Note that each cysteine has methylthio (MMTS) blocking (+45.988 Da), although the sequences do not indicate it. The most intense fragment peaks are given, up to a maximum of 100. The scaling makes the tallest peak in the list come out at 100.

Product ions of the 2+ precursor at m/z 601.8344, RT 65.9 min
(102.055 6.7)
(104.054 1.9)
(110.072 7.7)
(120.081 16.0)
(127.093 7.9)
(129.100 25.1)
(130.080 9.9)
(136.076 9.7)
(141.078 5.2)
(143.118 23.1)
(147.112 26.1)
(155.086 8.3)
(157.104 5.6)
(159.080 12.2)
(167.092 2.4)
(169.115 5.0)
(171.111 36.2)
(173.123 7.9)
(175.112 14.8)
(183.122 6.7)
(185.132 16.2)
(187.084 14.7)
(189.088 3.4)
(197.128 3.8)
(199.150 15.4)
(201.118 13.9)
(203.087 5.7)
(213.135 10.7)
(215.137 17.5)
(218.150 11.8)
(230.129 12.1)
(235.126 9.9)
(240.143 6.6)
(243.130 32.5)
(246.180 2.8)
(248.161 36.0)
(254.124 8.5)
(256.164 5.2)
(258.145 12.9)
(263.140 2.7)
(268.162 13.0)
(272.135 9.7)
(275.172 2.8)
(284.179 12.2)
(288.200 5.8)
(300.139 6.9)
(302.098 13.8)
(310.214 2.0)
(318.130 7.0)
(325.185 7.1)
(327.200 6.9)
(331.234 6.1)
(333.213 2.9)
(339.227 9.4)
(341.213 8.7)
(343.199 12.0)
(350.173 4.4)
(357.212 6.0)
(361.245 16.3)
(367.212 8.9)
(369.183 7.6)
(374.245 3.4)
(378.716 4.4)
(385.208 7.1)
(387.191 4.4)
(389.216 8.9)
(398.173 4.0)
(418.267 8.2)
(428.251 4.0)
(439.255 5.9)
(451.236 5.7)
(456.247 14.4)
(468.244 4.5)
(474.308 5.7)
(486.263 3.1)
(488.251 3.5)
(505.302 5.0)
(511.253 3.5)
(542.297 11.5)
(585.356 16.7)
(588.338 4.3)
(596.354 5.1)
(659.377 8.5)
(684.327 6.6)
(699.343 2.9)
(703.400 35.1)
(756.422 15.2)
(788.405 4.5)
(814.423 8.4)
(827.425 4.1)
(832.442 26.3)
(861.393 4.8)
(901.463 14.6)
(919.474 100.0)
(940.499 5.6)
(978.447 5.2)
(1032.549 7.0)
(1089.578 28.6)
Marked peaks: 147.112 is y1 | 218.150 is y2 | 331.234 is y3 | 418.267 is y4 | 505.302 is y5 | 703.400 is y7 | 832.442 is y8 | 919.474 is y9 | 1032.549 is y10 | 1089.578 is y11 | 171.111 is b2 | 343.199 is y7-H2O^2+ | 814.423 is y8-H2O | 901.463 is y9-H2O | 451.236 is y9-H2O^2+ | 143.118 is a2 | 258.145 is internal-GIS | 318.130 is internal-SET | 385.208 is internal-PSSL | 456.247 is internal-PSSLA | 102.055 is imm E
Candidate: LGISETPSSLAK [secure]
Mods: none | Error: -1.0 ppm | Organism: Gallus gallus | Measured neutral mass: 1201.654 Da | Order not fixed by the main ion series: T6-P7

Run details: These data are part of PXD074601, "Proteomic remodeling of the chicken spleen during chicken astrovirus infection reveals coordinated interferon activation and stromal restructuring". The specimen is from Gallus gallus. enzyme=trypsin. The instrument was Q Exactive.